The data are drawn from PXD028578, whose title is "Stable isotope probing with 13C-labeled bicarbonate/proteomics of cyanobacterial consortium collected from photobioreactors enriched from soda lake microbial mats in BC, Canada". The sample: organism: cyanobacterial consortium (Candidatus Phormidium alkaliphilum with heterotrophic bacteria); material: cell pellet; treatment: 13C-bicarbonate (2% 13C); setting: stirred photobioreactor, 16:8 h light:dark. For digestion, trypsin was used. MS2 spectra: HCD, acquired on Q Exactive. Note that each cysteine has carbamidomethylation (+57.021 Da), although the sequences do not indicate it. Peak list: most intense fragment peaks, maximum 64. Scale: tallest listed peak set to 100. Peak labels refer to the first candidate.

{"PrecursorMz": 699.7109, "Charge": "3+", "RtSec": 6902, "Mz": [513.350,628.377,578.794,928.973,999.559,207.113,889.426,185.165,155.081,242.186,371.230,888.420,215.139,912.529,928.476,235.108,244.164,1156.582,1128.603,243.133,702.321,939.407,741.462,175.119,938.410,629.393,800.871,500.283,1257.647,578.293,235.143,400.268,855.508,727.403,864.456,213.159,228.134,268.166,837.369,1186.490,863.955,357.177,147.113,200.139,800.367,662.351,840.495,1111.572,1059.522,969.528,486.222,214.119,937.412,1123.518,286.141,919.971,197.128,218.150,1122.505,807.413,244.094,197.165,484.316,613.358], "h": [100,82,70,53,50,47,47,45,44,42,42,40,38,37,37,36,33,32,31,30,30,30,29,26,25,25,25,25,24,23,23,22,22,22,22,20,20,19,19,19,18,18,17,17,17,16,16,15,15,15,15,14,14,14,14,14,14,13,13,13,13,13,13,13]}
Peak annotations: 147.113 [y(1)], 200.139 [internal-NL-CO], 215.139 [internal-EL-CO], 228.134 [internal-NL], 242.186 [b(2)], 243.133 [internal-EL], 244.094 [internal-EN], 244.164 [y(2)], 357.177 [internal-LEN], 371.230 [b(3)], 400.268 [y(3)], 484.316 [b(4)], 486.222 [internal-ELEN], 500.283 [y(9)^2+], 513.350 [y(4)], 613.358 [b(5)], 628.377 [y(5)], 727.403 [b(6)], 741.462 [y(6)], 807.413 [y(14)^2+], 840.495 [b(7)], 855.508 [y(7)], 863.955 [y(15)^2+], 864.456 [y(15)^2+ isotope], 912.529 [y(8)], 919.971 [y(16)-NH3^2+], 928.476 [y(16)^2+], 928.973 [y(16)^2+ isotope], 969.528 [b(8)], 999.559 [y(9)], 1111.572 [y(10)-NH3], 1128.603 [y(10)], 1257.647 [y(11)]
Proposed peptides: {"LKELENLEESGNLDLRPK": "99%"}
Chemical formula: C90H153N25O32
Precursor mass error: -0.2 ppm
Explained intensity: 54%
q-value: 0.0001
Order not fixed by the main ion series: L1-K2